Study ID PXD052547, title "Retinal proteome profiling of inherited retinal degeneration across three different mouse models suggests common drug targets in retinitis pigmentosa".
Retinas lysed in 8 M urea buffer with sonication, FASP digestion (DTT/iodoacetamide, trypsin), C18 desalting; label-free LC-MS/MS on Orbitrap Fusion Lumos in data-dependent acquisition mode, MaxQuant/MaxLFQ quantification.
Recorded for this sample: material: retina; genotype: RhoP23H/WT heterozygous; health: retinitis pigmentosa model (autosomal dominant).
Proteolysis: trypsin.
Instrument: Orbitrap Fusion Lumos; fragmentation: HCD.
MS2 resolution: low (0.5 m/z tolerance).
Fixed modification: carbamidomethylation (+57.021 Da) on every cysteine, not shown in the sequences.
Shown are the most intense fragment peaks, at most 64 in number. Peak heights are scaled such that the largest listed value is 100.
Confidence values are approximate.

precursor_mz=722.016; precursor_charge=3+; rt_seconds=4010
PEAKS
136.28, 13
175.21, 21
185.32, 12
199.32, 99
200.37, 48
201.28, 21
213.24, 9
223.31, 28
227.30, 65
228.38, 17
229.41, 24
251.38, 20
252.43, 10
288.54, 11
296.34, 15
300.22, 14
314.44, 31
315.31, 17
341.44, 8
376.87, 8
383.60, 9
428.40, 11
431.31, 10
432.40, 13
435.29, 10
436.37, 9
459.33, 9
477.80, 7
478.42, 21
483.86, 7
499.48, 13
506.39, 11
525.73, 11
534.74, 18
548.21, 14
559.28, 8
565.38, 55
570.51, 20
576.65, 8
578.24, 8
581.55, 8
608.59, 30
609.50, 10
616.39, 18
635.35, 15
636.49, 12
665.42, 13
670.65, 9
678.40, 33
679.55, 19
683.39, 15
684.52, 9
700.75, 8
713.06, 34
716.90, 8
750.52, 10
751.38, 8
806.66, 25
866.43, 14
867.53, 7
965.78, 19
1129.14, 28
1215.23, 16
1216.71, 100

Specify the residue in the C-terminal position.
Arginine, symbol R.

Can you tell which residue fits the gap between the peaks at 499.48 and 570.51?
With a residue mass of 71.04, alanine (A) matches the gap of 71.03.

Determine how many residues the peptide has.
21 residues long.

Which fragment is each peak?
175.21 [y1], 478.42 [y4], 565.38 [y5], 678.40 [y6], 806.66 [y7], 525.73 [y10++], 229.41 [b2], 300.22 [b3], 428.40 [b4], 499.48 [b5], 570.51 [b6], 683.39 [b7], 679.55 [y6 isotope]

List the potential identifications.
DLAQAALSDTESGVQLSSSER
Estimated probability: 99%

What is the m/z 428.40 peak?
At m/z 428.40 the ion is b4, which denotes the first 4 residues (DLAQ), charge 1+.

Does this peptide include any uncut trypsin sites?
None.

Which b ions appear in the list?
b2, b3, b4, b5, b6 and b7.

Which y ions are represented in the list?
y1, y4, y5, y6, y7 and y10.